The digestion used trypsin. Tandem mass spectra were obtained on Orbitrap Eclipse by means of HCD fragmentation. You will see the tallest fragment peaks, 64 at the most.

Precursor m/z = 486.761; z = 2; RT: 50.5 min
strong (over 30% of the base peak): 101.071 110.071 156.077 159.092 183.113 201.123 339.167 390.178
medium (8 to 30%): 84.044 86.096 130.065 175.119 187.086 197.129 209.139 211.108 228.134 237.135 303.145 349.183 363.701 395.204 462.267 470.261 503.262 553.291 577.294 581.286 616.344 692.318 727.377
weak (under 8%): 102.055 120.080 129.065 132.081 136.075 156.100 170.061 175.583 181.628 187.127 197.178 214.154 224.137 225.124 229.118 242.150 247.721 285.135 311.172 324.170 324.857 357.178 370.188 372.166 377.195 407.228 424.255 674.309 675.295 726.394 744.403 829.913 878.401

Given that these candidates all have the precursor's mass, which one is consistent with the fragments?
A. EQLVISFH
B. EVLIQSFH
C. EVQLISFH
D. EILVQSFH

Result: C, EVQLISFH.

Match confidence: 0.99
Interpreted peaks:
  84.044 imm. E-H2O
  86.096 imm. L/I
  101.071 imm. Q
  102.055 a1
  110.071 imm. H
  120.080 imm. F
  156.077 y1
  201.123 a2
  211.108 b2-H2O
  214.154 internal QL-CO
  228.134 internal VQ
  229.118 b2
  242.150 internal QL
  285.135 y2-H2O
  303.145 y2
  339.167 b3-H2O
  357.178 b3
  363.701 y6-H2O²⁺
  372.166 y3-H2O
  390.178 y3
  470.261 b4
  503.262 y4
  616.344 y5
  726.394 y6-H2O
  727.377 y6-NH3
  744.403 y6